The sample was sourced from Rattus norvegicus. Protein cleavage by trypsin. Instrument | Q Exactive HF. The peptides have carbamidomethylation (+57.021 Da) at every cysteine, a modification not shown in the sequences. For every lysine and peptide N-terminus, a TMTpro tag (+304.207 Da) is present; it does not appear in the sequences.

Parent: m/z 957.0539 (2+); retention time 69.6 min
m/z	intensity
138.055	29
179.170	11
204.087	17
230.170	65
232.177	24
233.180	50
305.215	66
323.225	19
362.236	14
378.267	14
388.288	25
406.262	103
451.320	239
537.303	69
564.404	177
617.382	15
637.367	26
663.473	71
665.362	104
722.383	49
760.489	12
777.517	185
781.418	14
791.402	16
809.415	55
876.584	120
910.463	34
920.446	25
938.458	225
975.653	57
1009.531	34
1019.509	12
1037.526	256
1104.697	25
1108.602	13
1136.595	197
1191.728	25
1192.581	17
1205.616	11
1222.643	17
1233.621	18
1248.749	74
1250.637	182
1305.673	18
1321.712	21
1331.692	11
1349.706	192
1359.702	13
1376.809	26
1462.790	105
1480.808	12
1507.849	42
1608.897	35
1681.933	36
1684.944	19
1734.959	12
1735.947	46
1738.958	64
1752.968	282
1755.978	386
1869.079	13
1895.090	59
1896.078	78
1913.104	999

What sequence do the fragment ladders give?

At charge 2+, a precursor m/z of 957.0539 gives a neutral mass of 1912.093 Da.

y ladder from the C-terminus, baseline water + proton = 19.018:
y1 451.320: +432.302 = K(+304.21)
y2 564.404: +113.084 = L/I
y3 663.473: +99.069 = V
y4 777.517: +114.044 = N
y5 876.584: +99.067 = V
y6 975.653: +99.069 = V
y7 1104.697: +129.044 = E
y8 1191.728: +87.031 = S
y9 1248.749: +57.021 = G
y10 1376.809: +128.060 = Q
y11 1507.849: +131.040 = M
Delta mass, final y ion to intact peptide (MH+): 405.25 = T with the terminal +304.21

From a start of one proton (1.007), the b ions read from the N-terminal end:
b1 406.262: +405.255 = T with the terminal +304.21
b2 537.303: +131.041 = M
b3 665.362: +128.059 = Q
b4 722.383: +57.021 = G
b5 809.415: +87.032 = S
b6 938.458: +129.043 = E
b7 1037.526: +99.068 = V
b8 1136.595: +99.069 = V
b9 1250.637: +114.042 = N
b10 1349.706: +99.069 = V
b11 1462.790: +113.084 = L/I
Whole peptide (MH+, less water) minus the last b ion: 432.30 = K(+304.21)

The matched sequence, TMQGSEVVNVLK, has a theoretical mass of 1912.095 Da. The ladders do not distinguish L from I.

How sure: confident
Peak labels:
451.320 y1
564.404 y2
663.473 y3
777.517 y4
876.584 y5
975.653 y6
1104.697 y7
1191.728 y8
1248.749 y9
1376.809 y10
1507.849 y11
406.262 b1
537.303 b2
665.362 b3
722.383 b4
809.415 b5
938.458 b6
1037.526 b7
1136.595 b8
1250.637 b9
1349.706 b10
1462.790 b11
760.489 y4-NH3
791.402 b5-H2O
920.446 b6-H2O
1019.509 b7-H2O
1233.621 b9-NH3
1331.692 b10-H2O
378.267 a1
637.367 a3
781.418 a5
910.463 a6
1009.531 a7
1108.602 a8
1222.643 a9
1321.712 a10
1913.104 prec
305.215 tag ion